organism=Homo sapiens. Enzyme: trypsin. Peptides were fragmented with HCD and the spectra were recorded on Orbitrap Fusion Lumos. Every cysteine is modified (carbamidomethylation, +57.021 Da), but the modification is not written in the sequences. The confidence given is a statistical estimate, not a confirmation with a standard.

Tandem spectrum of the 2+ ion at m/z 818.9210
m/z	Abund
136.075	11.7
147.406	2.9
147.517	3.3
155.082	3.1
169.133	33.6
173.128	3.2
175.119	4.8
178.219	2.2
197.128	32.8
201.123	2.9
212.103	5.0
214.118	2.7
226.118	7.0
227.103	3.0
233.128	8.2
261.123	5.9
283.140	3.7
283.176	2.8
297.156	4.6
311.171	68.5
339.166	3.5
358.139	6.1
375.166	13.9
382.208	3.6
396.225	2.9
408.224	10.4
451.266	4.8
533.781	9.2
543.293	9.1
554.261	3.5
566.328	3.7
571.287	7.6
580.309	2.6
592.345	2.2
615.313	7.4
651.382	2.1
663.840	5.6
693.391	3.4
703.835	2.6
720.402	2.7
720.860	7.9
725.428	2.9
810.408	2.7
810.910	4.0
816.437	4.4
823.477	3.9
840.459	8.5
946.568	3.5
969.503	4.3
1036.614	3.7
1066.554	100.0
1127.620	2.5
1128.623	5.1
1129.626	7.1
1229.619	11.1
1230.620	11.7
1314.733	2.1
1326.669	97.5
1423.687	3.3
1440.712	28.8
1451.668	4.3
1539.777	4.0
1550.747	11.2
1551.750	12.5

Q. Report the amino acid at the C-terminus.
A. Arginine (R)

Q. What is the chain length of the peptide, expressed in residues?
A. Residue count: 13.

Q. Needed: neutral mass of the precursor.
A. Applying (m/z − 1.00728) × 2 yields 1635.827 Da.

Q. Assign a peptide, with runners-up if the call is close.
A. PVNPYPEFLELYR
Match probability: 0.99
Competing matches: none close

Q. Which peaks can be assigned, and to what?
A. [(136.075, "immonium Y"), (169.133, "a2"), (175.119, "y1"), (197.128, "b2"), (212.103, "int(NP)"), (214.118, "int(VN)"), (227.103, "int(PE)"), (233.128, "int(PY-CO)"), (261.123, "int(PY)"), (283.176, "a3"), (311.171, "b3"), (375.166, "int(NPY)"), (408.224, "b4"), (451.266, "y3"), (533.781, "y8 2+"), (543.293, "a5"), (554.261, "b5-NH3"), (571.287, "b5"), (580.309, "y4"), (615.313, "y9 2+"), (663.840, "y10 2+"), (693.391, "y5"), (720.860, "y11 2+"), (810.408, "prec-NH3 2+"), (810.910, "prec-NH3 2+ M+1"), (840.459, "y6"), (969.503, "y7"), (1066.554, "y8"), (1229.619, "y9"), (1230.620, "y9 M+1"), (1326.669, "y10"), (1423.687, "y11-NH3"), (1440.712, "y11"), (1539.777, "y12")]

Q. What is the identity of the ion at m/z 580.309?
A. Ion: y4. m/z: 580.309. Corresponds to the last 4 residues (ELYR), charge 1+.

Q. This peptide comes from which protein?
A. Mesoderm-specific transcript homolog protein (MEST, Q5EB52), residues 285 to 297.